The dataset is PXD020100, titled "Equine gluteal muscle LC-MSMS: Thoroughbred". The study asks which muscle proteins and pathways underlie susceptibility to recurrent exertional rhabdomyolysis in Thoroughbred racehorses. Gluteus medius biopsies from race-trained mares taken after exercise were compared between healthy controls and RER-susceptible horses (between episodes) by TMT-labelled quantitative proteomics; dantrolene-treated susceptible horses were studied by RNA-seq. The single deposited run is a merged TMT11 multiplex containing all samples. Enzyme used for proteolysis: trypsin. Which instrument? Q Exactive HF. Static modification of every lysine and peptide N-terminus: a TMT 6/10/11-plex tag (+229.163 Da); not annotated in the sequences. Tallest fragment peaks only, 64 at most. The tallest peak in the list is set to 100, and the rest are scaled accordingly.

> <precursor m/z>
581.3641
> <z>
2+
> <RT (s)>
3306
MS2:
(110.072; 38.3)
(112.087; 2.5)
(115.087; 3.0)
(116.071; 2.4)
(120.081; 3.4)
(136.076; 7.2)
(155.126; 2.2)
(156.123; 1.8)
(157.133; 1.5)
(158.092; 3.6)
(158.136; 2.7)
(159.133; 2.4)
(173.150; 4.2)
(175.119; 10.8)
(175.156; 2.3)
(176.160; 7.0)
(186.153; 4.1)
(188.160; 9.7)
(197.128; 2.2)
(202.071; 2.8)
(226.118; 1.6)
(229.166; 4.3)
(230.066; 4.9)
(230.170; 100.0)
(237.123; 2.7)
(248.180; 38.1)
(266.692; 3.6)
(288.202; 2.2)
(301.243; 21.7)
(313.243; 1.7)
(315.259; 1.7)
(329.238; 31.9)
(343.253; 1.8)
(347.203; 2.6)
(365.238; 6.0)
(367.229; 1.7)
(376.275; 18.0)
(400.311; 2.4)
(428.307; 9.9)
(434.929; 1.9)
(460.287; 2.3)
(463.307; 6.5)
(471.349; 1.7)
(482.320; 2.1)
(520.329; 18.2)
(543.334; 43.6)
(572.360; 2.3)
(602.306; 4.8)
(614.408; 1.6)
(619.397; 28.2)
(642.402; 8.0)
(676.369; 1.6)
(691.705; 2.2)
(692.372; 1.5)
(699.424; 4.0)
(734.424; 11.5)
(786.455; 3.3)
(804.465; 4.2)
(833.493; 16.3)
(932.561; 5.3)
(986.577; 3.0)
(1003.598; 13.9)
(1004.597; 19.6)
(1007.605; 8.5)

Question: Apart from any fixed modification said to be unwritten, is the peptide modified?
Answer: Negative.

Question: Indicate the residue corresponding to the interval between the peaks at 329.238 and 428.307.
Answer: Gap: 99.069 | Match: valine (V) | Residue mass: 99.068

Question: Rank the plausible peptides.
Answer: VVDVGSK, 0.99

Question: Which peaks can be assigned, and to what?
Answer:
230.170,whole tag
301.243,a1
329.238,b1
376.275,y1
400.311,a2
428.307,b2
463.307,y2
520.329,y3
543.334,b3
572.360,precursor-H2O 2+
614.408,a4
619.397,y4
642.402,b4
699.424,b5
734.424,y5
786.455,b6
833.493,y6

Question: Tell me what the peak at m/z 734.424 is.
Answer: The peak at m/z 734.424 is y5: the last 5 residues (DVGSK), charge 1+.

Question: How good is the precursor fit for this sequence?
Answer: Calculation gives m/z 581.3658, hence an error of -2.9 ppm.

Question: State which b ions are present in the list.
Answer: b1, b2, b3, b4, b5 and b6.

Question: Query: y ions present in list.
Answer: y1, y2, y3, y4, y5 and y6.